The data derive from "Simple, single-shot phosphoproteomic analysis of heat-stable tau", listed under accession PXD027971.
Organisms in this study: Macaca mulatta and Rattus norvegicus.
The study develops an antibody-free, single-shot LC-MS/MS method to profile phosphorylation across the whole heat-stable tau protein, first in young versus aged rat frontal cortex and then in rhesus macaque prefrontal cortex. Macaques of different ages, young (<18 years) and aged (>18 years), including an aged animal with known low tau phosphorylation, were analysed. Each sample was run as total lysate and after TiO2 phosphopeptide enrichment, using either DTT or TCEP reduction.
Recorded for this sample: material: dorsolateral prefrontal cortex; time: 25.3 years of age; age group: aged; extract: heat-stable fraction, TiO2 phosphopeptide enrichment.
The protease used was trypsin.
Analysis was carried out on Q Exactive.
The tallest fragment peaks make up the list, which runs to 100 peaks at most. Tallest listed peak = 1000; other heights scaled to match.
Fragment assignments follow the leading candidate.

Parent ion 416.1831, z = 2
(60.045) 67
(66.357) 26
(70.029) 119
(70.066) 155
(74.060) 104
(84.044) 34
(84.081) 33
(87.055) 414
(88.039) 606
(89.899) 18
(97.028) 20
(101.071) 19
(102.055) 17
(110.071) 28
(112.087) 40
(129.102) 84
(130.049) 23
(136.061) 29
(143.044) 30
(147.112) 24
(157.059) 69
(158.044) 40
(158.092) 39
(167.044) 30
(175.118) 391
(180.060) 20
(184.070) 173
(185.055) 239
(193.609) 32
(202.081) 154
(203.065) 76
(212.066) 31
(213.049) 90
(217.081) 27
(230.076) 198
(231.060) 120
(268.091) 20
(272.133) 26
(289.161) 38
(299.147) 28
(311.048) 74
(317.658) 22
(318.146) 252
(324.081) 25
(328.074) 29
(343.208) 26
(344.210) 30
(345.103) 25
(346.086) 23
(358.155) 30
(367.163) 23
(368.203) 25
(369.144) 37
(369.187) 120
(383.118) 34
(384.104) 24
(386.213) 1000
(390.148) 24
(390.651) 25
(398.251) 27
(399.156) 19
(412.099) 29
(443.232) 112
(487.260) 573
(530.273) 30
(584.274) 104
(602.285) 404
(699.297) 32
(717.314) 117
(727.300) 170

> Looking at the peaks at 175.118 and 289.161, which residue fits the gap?
That is a gap of 114.043, so it matches asparagine (N) (residue mass 114.043).

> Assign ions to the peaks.
m/z 70.07: Imm-P
m/z 74.06: Imm-T
m/z 87.06: a(1)+
m/z 88.04: Imm-D
m/z 112.09: Imm-R-NH3
m/z 158.09: y(1)-NH3+
m/z 175.12: y(1)+
m/z 202.08: a(2)+
m/z 203.07: internal-DD-CO
m/z 212.07: b(2)-H2O+
m/z 213.05: b(2)-NH3+
m/z 217.08: internal-DT
m/z 230.08: b(2)+
m/z 231.06: internal-DD
m/z 272.13: y(2)-NH3+
m/z 289.16: y(2)+
m/z 328.07: b(3)-NH3+
m/z 345.10: b(3)+
m/z 368.20: y(3)-H2O+
m/z 369.19: y(3)-NH3+
m/z 386.21: y(3)+
m/z 487.26: y(4)+
m/z 584.27: y(5)-H2O+
m/z 602.29: y(5)+
m/z 699.30: y(6)-H2O+
m/z 717.31: y(6)+

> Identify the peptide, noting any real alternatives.
NDDTPNR (99%)

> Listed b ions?
b2 and b3.

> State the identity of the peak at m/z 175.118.
m/z 175.118 is assigned as y(1)+, that is, the last residue (R), charge 1+.

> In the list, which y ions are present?
y1, y2, y3, y4, y5 and y6.